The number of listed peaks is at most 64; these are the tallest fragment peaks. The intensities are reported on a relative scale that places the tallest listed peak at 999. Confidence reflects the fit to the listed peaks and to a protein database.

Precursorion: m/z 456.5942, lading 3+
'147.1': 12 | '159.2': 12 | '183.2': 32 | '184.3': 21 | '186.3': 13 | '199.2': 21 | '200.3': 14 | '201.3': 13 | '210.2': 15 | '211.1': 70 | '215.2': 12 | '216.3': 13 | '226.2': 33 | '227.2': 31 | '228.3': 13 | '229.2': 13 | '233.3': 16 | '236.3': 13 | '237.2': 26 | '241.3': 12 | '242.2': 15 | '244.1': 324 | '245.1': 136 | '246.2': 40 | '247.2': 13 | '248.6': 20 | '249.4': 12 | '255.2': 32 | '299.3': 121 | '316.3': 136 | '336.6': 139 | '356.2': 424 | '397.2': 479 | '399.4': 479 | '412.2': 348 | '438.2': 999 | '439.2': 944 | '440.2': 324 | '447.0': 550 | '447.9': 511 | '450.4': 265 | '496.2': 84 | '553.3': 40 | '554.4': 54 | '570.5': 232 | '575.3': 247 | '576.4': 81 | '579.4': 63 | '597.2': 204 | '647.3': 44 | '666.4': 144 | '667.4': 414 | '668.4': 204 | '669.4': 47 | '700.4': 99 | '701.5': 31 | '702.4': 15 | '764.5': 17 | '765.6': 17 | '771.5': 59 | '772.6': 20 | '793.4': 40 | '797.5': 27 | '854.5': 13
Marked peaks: 496.2 -> y4+, 597.2 -> y5+, 299.3 -> y5++, 793.4 -> y7+, 397.2 -> y7++, 447.0 -> y8++, 211.1 -> b2+, 575.3 -> b6+, 336.6 -> b7++, 771.5 -> b8+, 570.5 -> y11-H2O++, 183.2 -> a2+, 576.4 -> b6+ iso1, 772.6 -> b8+ iso1
Assignment: LPPPAVPVTASYR (confidence 90%)
PTMs: none; Explained intensity: 26%; Cleavages seen: 6 of 12; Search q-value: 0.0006

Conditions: The origin of the sample is Arabidopsis thaliana. Proteins were proteolysed with trypsin. Instrument used: LTQ Orbitrap Velos. Fragment masses are of low resolution, good to about 0.5 m/z.